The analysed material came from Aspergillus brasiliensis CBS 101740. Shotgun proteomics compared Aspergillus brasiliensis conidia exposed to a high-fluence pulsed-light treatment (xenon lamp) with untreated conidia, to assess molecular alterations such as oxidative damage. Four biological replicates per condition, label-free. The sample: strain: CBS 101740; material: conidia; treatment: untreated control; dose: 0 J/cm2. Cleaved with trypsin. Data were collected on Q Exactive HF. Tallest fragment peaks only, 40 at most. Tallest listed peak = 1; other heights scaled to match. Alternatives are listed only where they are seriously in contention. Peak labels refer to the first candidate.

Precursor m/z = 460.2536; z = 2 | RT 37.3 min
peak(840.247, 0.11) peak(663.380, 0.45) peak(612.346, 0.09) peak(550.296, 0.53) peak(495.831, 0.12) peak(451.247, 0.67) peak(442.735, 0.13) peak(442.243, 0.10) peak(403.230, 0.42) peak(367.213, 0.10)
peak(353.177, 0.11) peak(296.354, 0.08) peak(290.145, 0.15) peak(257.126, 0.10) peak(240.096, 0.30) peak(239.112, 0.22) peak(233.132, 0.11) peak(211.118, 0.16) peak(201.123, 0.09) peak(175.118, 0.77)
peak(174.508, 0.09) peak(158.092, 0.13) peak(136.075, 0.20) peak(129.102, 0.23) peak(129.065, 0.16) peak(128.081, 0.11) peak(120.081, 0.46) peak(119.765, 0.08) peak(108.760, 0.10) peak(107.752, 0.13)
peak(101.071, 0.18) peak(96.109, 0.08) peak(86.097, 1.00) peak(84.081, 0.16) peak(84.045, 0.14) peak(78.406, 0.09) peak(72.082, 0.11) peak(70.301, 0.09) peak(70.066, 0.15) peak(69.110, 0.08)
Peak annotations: 175.12 [y1 +R]; 290.15 [y2 +D]; 403.23 [y3 +L]; 550.30 [y4 +F]; 663.38 [y5 +L]; 257.13 [b2 +QQ]; 158.09 [y1-NH3]; 239.11 [b2-H2O]; 240.10 [b2-NH3]; 353.18 [b3-NH3]; 612.35 [b5-H2O]; 101.07 [a1]; 451.25 [prec-H2O^2]; 84.05 [imm Q-NH3]; 86.10 [imm L/I]; 120.08 [imm F]
Shortlist: {"QQLFLDR": "very high"}
Modified residues: none
Calculated monoisotopic mass: 918.4923 Da
Cleavages seen: 5 of 6
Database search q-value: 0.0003
Stretches of unproven order: none